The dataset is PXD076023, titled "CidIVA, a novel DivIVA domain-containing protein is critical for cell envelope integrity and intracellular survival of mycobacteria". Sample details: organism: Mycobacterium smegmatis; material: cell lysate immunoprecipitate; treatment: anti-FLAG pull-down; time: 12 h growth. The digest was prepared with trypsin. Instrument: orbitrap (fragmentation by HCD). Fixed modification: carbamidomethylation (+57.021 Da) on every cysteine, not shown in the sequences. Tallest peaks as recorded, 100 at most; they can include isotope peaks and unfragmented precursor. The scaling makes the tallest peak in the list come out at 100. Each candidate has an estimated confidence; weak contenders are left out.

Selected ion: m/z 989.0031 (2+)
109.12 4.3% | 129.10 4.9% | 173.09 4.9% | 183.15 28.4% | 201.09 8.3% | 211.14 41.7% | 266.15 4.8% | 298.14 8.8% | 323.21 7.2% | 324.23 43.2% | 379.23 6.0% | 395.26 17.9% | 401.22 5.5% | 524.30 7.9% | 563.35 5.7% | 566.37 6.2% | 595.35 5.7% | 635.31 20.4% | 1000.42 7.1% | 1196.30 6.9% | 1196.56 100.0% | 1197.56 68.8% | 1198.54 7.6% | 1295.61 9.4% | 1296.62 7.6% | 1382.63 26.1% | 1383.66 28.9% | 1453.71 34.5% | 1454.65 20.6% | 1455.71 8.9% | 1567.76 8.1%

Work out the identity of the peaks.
{"173.09": "a2", "183.15": "int PL-CO", "201.09": "b2", "211.14": "int PL", "298.14": "b3", "324.23": "int PLL", "395.26": "int PLLA", "401.22": "y3", "524.30": "b5", "595.35": "b6", "635.31": "y5", "1000.42": "y8", "1196.56": "y10", "1197.56": "y10 M+1", "1295.61": "y11", "1296.62": "y11 M+1", "1382.63": "y12", "1453.71": "y13"}

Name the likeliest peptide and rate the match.
1. AEPLLASVPVSYDFSPER - 99%

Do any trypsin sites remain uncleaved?
Count: 0.

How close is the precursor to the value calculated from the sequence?
The error is +1.3 ppm relative to the theoretical m/z of 989.0018.

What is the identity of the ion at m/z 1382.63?
The peak at m/z 1382.63 belongs to y12, i.e. the last 12 residues (SVPVSYDFSPER), charge 1+.